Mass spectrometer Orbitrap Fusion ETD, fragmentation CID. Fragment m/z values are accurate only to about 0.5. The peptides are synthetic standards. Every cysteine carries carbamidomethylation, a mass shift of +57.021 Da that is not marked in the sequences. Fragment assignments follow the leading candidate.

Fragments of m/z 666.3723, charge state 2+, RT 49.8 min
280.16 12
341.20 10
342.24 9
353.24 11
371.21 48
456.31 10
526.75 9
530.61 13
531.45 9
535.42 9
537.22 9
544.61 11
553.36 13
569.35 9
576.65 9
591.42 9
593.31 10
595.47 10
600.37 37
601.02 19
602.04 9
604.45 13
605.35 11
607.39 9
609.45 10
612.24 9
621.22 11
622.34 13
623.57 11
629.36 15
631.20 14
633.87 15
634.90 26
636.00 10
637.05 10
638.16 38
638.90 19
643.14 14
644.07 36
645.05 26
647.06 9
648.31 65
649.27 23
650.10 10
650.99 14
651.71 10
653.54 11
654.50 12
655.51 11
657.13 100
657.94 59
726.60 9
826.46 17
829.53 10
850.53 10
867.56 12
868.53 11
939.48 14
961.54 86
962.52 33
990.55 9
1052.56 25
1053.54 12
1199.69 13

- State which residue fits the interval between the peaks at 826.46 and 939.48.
  The distance between the peaks is 113.02, which fits the residue mass of leucine or isoleucine (L/I), 113.08.

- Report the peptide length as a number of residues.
  The peptide is 11 residues long.

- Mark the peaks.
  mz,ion
280.16,y2+
353.24,b3-H2O+
371.21,b3+
600.37,b10++
657.13,prec-H2O++
826.46,b7+
939.48,b8+
961.54,y8+
962.52,y8+ isotope
1052.56,b9+
1053.54,b9+ isotope
1199.69,b10+

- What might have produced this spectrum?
  KEIPPNFLLFN (prob. 99%)

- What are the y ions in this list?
  y2 and y8.

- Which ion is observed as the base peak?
  Identity of m/z 657.13: prec-H2O++ - the whole peptide after loss of water.

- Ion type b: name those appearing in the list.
  b3, b7, b8, b9 and b10.